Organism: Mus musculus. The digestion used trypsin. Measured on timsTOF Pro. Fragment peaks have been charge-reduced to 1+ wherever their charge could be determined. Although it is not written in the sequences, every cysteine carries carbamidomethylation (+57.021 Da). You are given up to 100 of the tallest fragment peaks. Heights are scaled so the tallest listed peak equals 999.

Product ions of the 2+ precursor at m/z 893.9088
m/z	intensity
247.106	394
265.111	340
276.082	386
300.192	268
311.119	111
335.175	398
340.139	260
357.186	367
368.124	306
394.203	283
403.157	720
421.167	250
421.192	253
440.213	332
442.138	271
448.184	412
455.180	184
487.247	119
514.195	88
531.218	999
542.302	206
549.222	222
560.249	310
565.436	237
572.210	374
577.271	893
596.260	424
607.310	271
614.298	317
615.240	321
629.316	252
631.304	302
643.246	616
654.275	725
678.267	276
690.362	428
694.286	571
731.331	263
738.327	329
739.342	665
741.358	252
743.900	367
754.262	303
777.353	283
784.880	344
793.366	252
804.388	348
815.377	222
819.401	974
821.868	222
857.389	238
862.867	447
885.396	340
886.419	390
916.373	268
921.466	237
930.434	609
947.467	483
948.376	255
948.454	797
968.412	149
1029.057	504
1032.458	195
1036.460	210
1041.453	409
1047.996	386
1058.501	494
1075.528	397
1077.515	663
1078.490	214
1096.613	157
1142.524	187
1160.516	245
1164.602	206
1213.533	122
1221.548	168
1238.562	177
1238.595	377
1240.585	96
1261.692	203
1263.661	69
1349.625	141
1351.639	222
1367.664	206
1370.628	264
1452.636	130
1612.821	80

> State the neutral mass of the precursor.
It is 1785.803 Da, since (m/z − 1.00728) × 2 gives that value.

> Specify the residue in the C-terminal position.
Lysine (K).

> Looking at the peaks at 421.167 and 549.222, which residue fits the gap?
The match is glutamine (Q): gap 128.055, residue mass 128.059.

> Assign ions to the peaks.
335.175 = y3+ | 403.157 = b3-H2O+ | 421.167 = b3+ | 531.218 = b4-H2O+ | 549.222 = b4+ | 560.249 = y5-NH3+ | 577.271 = y5+ | 690.362 = y6+ | 694.286 = b5-H2O+ | 739.342 = y12-NH3++ | 819.401 = y7+ | 885.396 = parent-NH3++ | 930.434 = y8-NH3+ | 947.467 = y8+ | 968.412 = b7+ | 1058.501 = y9-NH3+ | 1075.528 = y9+ | 1221.548 = y10-NH3+ | 1238.595 = y10+ | 1349.625 = y11-NH3+ | 1452.636 = b11+

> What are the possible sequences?
EYQQYQQELNQMGK 0.99

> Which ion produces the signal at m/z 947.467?
m/z 947.467: y8+, the last 8 residues (QELNQMGK), charge 1+.

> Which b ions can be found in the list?
b3, b4, b7 and b11.

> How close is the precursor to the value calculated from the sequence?
m/z (calc) = 893.9069; error = +2.2 ppm.

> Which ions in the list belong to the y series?
y3, y5, y6, y7, y8, y9 and y10.